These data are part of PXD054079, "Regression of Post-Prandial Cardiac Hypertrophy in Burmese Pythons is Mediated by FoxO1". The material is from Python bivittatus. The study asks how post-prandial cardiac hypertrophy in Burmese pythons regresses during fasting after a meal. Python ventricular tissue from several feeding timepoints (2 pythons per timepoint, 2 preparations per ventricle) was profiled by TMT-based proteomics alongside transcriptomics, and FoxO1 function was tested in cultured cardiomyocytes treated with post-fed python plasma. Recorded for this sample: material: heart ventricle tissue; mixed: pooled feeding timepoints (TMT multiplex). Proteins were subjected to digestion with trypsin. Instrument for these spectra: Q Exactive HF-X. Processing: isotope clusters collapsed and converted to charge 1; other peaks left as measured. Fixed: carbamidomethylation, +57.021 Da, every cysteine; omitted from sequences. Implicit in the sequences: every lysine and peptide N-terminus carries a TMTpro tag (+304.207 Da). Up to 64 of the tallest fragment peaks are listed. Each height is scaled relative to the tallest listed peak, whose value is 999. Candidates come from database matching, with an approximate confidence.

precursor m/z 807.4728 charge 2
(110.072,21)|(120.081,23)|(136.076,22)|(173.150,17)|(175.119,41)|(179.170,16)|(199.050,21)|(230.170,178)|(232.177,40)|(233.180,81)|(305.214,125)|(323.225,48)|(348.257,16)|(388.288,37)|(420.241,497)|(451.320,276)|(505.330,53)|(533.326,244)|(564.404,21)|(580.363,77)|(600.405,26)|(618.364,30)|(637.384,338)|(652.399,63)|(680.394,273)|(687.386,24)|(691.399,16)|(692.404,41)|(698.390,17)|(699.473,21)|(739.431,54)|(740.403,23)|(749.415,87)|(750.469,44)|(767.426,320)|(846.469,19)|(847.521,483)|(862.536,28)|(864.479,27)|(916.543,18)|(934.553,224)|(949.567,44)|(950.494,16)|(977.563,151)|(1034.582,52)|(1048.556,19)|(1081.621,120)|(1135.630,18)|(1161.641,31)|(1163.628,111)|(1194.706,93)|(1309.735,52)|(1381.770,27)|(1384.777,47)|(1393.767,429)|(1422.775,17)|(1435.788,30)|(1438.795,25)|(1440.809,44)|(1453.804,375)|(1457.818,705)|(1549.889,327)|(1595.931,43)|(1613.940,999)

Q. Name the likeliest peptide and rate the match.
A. DIFSPIGEK (confident, 99%)

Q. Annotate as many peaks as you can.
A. imm(F) 120.081 | whole tag 305.214 | b1 420.241 | y1 451.320 | a2 505.330 | b2 533.326 | y2 580.363 | y3 637.384 | a3 652.399 | b3 680.394 | a4 739.431 | b4-H2O 749.415 | y4 750.469 | b4 767.426 | b5-H2O 846.469 | y5 847.521 | b5 864.479 | y6-H2O 916.543 | y6 934.553 | a6 949.567 | b6 977.563 | b7 1034.582 | y7 1081.621 | a8 1135.630 | b8 1163.628 | y8 1194.706 | prec 1613.940